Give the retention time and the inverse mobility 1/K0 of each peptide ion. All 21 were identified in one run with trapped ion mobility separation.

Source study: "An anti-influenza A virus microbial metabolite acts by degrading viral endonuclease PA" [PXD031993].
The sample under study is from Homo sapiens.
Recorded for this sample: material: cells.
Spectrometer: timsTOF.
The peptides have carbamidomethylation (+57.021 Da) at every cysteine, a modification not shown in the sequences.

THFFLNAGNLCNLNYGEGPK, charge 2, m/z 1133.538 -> 1/K0 1.253, RT 60.5 min
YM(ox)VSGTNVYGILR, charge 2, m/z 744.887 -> 1/K0 1.023, RT 54.7 min
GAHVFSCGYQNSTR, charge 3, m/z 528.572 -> 1/K0 0.795, RT 15.5 min
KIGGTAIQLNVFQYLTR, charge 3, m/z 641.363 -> 1/K0 0.858, RT 78.4 min
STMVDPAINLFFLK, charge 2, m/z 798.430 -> 1/K0 1.072, RT 87.2 min
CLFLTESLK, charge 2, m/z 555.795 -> 1/K0 0.872, RT 56.3 min
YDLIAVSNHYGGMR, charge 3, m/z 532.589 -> 1/K0 0.832, RT 45.4 min
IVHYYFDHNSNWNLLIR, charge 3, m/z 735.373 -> 1/K0 0.917, RT 62.7 min
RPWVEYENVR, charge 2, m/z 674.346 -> 1/K0 0.980, RT 30.0 min
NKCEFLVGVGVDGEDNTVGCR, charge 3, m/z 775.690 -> 1/K0 0.925, RT 47.4 min
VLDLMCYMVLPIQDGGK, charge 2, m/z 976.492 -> 1/K0 1.172, RT 87.6 min
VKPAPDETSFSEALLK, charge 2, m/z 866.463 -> 1/K0 1.108, RT 47.8 min
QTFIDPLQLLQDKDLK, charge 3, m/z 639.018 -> 1/K0 0.926, RT 80.4 min
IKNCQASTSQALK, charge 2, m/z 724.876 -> 1/K0 1.037, RT 7.9 min
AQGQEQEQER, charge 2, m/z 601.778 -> 1/K0 0.905, RT 6.4 min
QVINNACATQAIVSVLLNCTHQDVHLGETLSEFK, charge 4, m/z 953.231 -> 1/K0 1.130, RT 86.5 min
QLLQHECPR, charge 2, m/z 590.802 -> 1/K0 0.917, RT 10.6 min
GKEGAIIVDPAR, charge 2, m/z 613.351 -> 1/K0 0.922, RT 22.9 min
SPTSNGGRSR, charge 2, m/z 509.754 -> 1/K0 0.849, RT 17.4 min
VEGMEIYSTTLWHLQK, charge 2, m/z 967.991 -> 1/K0 1.232, RT 66.5 min
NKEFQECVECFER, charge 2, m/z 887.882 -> 1/K0 1.097, RT 34.7 min